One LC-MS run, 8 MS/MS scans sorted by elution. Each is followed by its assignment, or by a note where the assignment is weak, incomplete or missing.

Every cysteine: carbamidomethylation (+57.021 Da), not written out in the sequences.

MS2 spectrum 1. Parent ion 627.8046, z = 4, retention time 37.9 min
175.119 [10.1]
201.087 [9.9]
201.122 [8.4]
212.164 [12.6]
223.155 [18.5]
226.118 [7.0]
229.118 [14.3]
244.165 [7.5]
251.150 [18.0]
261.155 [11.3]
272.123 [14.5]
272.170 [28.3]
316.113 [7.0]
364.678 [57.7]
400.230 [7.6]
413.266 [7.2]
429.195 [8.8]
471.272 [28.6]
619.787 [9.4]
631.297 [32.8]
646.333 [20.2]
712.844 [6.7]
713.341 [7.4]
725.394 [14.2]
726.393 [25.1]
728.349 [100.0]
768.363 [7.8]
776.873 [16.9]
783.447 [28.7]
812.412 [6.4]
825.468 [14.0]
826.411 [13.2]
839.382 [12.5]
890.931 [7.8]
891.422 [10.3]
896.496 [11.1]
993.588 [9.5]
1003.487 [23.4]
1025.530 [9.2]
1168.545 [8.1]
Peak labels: 175.119 y(1) +R | 272.170 y(2) +P | 400.230 y(3) +Q | 471.272 y(4) +A | 631.297 y(5) +C | 728.349 y(6) +P | 364.678 y(6)^2+ | 429.195 y(7)^2+ +E | 201.087 b(2) +EA | 272.123 b(3) +A | 712.844 b(14)^2+ | 776.873 b(16)^2+ +GA | 826.411 b(17)^2+ +V | 890.931 b(18)^2+ +E | 839.382 y(7)-18 | 646.333 b(13)-18^2+ | 768.363 b(16)-17^2+ | 201.122 internal VE-28 | 226.118 internal QP | 229.118 internal VE | 713.341 b(14)^2+ isotope
Peptide: EAALNDKKPGPGMN[Deamidated]GAVEPCAQPR (prob. 40%); else EAALN[Deamidated]DKKPGPGMNGAVEPCAQPR (prob. 35%)
Neutral mass: 2507.189 Da

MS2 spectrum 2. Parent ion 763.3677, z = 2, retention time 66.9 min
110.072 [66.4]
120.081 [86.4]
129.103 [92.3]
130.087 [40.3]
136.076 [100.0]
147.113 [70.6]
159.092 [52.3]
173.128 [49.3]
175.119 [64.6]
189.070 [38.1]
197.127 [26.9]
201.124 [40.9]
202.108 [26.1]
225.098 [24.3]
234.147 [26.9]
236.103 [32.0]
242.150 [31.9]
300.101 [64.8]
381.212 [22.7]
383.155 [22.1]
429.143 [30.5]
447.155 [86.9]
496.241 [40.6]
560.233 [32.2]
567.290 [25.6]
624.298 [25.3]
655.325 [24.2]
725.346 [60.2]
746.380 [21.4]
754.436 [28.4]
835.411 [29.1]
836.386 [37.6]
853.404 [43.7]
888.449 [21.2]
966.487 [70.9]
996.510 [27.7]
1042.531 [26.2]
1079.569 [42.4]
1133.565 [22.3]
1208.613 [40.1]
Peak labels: 147.113 y(1) +K | 234.147 y(2) +S | 381.212 y(3) +F | 496.241 y(4) +D | 624.298 y(5) +Q | 725.346 y(6) +T | 853.404 y(7) +Q | 966.487 y(8) +L | 1079.569 y(9) +L | 1208.613 y(10) +E | 447.155 b(3) +[Acetyl]-M[Oxidation]QE | 560.233 b(4) +L | 129.103 y(1)-18 | 130.087 y(1)-17 | 836.386 y(7)-17 | 300.101 b(2)-18 | 383.155 b(3)-64 | 429.143 b(3)-18 | 242.150 internal LQ | 120.081 imm. F
Peptide: [Acetyl]-M[Oxidation]QELLQTQDFSK (prob. 85%)
Cleavages seen: 10 of 11
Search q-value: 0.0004
Neutral mass: 1524.721 Da
Residues the ladder does not order: M1-Q2

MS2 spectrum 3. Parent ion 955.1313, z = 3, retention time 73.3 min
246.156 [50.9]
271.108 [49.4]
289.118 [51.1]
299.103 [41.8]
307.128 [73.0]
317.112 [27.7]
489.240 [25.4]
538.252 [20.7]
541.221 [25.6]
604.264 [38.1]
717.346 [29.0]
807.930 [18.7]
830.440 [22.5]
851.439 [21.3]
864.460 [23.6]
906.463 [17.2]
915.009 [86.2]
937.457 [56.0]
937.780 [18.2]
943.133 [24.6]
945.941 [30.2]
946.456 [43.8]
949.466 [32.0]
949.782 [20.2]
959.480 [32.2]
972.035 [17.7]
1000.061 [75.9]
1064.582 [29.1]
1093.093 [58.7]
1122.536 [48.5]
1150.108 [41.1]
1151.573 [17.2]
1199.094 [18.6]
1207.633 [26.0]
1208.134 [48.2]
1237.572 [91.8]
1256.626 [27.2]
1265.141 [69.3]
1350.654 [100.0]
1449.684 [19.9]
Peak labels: -
Peptide: unknown
Neutral mass: 2862.372 Da

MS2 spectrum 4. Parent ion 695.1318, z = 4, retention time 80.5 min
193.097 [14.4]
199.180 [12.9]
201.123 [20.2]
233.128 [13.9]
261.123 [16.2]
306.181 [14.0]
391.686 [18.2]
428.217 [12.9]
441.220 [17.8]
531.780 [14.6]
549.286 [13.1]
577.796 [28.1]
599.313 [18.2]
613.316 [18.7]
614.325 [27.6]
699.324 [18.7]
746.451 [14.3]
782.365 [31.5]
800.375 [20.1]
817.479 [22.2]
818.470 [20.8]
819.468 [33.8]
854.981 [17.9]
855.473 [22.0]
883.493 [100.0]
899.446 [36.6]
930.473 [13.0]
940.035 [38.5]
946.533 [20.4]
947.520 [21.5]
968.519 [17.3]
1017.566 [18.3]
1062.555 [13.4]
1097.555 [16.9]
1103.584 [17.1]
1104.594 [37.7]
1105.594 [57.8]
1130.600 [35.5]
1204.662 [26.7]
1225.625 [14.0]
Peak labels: -
Peptide: no reliable match
Neutral mass: 2776.498 Da

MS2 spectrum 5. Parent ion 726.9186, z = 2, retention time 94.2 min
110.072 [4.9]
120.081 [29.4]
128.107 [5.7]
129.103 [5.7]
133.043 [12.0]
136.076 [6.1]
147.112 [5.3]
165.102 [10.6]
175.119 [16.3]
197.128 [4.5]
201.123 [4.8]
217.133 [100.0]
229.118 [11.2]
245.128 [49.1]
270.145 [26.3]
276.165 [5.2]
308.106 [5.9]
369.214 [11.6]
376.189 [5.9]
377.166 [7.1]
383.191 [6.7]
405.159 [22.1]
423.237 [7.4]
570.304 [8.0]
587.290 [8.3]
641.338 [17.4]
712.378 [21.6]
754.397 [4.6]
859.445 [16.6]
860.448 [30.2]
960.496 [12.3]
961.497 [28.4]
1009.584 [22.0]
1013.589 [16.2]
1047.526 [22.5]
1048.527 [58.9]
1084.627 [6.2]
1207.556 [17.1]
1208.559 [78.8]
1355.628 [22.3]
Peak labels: 147.112 y(1) +K | 1013.589 y(9) | 1084.627 y(10) +A | 270.145 b(2) +[Acetyl]-LN | 369.214 b(3) +V | 129.103 y(1)-18 | 128.107 a(1)
Peptide: [Acetyl]-LNVAPVSDIIEIK (prob. 35%)
Neutral mass: 1451.823 Da

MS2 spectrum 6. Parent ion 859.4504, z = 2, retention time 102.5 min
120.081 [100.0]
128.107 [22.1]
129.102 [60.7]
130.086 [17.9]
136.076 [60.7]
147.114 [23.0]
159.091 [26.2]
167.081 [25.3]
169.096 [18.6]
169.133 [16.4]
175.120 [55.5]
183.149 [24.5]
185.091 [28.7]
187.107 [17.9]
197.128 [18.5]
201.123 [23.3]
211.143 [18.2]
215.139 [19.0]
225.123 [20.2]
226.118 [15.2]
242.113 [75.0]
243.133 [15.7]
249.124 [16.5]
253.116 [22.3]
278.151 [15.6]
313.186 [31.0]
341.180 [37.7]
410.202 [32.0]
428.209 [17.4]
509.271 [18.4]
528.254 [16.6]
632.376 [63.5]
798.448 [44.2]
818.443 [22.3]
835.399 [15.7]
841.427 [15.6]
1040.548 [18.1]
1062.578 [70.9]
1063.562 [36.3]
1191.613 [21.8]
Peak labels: 147.114 y(1) +K | 632.376 y(6) | 818.443 y(7) +W | 1062.578 y(9) +PF | 1191.613 y(10) +E | 185.091 b(2) +[Acetyl]-AA | 242.113 b(3) +G | 341.180 b(4) +V | 428.209 b(5) +S | 129.102 y(1)-18 | 130.086 y(1)-17 | 201.123 y(2)-17 | 167.081 b(2)-18 | 410.202 b(5)-18 | 509.271 b(6)-18 | 313.186 a(4) | 169.096 internal VS-18 | 187.107 internal VS | 120.081 imm. F | 159.091 imm. W
Peptide: [Acetyl]-AAGVSVEPFWPGLFAK (prob. 90%)
Cleavages seen: 9 of 15
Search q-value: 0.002
Neutral mass: 1716.886 Da
Residues the ladder does not order: A1-A2, P8-F9, P11-A15

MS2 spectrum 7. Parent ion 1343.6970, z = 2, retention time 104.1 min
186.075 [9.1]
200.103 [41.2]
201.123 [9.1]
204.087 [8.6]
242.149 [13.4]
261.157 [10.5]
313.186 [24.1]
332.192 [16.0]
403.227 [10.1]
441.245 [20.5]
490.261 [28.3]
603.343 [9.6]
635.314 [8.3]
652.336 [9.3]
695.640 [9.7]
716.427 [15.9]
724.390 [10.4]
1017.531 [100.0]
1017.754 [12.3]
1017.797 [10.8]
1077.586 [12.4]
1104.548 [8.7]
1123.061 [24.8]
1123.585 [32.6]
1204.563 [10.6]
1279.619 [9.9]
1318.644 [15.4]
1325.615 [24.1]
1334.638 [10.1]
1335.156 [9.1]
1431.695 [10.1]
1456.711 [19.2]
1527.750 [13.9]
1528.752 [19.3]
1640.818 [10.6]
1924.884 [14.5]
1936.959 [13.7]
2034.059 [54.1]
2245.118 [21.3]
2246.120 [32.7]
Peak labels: 261.157 y(3) +GGK | 332.192 y(4) +A | 403.227 y(5) +A | 490.261 y(6) +S | 603.343 y(7) +I | 716.427 y(8) +L | 1077.586 y(11) +FDV | 1456.711 y(14) +SYE | 1527.750 y(15) +A | 2034.059 y(20) | 1017.531 y(20)^2+ | 2245.118 y(22) +PN | 1123.061 y(22)^2+ | 200.103 b(2) +AQ | 313.186 b(3) +L | 441.245 b(4) +Q | 652.336 b(6) +PN | 635.314 b(6)-17 | 201.123 internal IS | 242.149 internal QL | 1528.752 y(15) isotope | 2246.120 y(22) isotope
Peptide: AQLQPNPPAQLASYEFDVLISAAGGK at M+1 (prob. 99%)
Cleavages seen: 13 of 25
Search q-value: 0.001
Neutral mass: 2685.379 Da (M+1 peak)
Residues the ladder does not order: A1-Q2, P5-N6, P7-L11, S13-E15, F16-V18, G24-K26

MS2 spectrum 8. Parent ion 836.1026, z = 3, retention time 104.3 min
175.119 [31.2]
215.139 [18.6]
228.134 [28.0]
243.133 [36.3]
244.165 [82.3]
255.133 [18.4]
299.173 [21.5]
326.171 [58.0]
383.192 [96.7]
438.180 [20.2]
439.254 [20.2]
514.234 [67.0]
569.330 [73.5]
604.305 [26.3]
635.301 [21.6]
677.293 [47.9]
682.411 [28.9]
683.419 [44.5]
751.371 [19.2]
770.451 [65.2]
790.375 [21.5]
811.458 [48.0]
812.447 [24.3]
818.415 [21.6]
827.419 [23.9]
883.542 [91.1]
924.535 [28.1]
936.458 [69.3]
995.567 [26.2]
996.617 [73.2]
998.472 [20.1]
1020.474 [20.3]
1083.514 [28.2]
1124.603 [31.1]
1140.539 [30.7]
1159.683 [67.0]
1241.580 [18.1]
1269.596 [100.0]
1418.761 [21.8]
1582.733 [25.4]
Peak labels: 244.165 y(2) +PK | 569.330 y(5) +PID | 682.411 y(6) +L | 811.458 y(7) +E | 924.535 y(8) +I | 995.567 y(9) +A | 1124.603 y(10) +E | 604.305 b(4) | 751.371 b(5) +F | 936.458 b(7) +GQ | 1083.514 b(8) +F | 1140.539 b(9) +G | 1269.596 b(10) +E | 635.301 b(10)^2+ | 1582.733 b(13) +IEA | 790.375 b(6)-18 | 1241.580 a(10) | 215.139 internal EI-28 | 243.133 internal EI | 326.171 internal PID | 439.254 internal LPID
Peptide: [Acetyl]-IREYFGQFGEIEAIELPIDPK (prob. 45%)
Neutral mass: 2505.286 Da

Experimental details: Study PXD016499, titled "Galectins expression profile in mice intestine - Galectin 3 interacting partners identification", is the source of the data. Source species: Mus musculus. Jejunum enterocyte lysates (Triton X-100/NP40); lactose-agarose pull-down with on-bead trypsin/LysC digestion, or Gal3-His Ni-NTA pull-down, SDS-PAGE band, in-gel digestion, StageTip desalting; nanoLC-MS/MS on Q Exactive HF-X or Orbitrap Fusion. Proteins were subjected to digestion with trypsin. Fragmentation was done with HCD.